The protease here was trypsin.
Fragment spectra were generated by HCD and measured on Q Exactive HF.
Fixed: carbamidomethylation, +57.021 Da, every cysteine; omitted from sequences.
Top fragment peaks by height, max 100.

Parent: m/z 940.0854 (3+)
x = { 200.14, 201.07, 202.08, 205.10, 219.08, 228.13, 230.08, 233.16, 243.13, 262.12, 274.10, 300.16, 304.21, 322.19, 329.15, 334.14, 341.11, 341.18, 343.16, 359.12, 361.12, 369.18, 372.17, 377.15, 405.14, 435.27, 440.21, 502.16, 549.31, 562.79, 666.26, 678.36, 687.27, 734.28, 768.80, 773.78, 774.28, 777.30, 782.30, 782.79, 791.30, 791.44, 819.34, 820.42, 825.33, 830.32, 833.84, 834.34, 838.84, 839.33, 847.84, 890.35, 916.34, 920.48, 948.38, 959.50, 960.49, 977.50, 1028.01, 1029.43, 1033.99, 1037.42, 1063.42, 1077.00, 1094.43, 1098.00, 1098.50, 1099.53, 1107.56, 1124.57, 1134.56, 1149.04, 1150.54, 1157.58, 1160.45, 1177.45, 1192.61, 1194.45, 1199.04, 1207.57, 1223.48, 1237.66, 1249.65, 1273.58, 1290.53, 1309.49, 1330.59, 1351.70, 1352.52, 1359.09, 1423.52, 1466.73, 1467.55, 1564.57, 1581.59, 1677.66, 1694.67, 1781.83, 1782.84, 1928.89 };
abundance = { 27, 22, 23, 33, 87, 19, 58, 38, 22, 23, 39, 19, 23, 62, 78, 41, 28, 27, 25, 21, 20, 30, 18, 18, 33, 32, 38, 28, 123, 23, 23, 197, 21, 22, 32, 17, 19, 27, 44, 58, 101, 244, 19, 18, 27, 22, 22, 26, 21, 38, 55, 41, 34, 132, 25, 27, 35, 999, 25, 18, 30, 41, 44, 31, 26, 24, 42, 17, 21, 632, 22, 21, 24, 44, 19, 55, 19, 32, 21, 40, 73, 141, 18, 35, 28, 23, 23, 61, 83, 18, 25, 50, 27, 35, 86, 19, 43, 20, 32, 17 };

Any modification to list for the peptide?
Yes, the peptide carries deamidation on N3 and deamidation on N13.

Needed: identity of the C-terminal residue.
Arginine (R)

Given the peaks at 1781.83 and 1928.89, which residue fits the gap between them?
Spacing 147.06 -> phenylalanine (F), residue mass 147.07.

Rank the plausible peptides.
TGN(+0.98)MNFSHFGEEN(+0.98)NLFGELENLFR
Estimated probability: 98%
Alternatives: none

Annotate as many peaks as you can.
int NL-28 = 200.14, int N(+0.98)N-28 = 202.08, int FG = 205.10, int NL = 228.13, int N(+0.98)N = 230.08, int EL = 243.13, int NF = 262.12, b3 = 274.10, int GEL = 300.16, y2 = 322.19, int FGE = 334.14, int EN(+0.98)N-18 = 341.11, int N(+0.98)NL = 343.16, int EN(+0.98)N = 359.12, int N(+0.98)MN = 361.12, int FSH = 372.17, a4 = 377.15, b4 = 405.14, y3 = 435.27, b5-17 = 502.16, y4 = 549.31, y9(2+) = 562.79, b6 = 666.26, y5 = 678.36, b13(2+) = 734.28, b14-18(2+) = 782.30, b14-17(2+) = 782.79, b14(2+) = 791.30, y6 = 791.44, b15-18(2+) = 838.84, b15-17(2+) = 839.33, b15(2+) = 847.84, b8 = 890.35, y7 = 920.48, y8-18 = 959.50, y8-17 = 960.49, y8 = 977.50, b9 = 1037.42, y18(2+) = 1077.00, b10 = 1094.43, y9-17 = 1107.56, y9 = 1124.57, y19(2+) = 1150.54, y20-17(2+) = 1199.04, y20(2+) = 1207.57, b11 = 1223.48, y10 = 1237.66, y22(2+) = 1330.59, y11 = 1351.70, b12 = 1352.52, y23(2+) = 1359.09, y12 = 1466.73, b13 = 1467.55, b14-17 = 1564.57, b14 = 1581.59, b15-17 = 1677.66, b15 = 1694.67, y15 = 1781.83, y15 13C = 1782.84, y16 = 1928.89

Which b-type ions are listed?
b3, b4, b6, b8, b9, b10, b11, b12, b13, b14 and b15.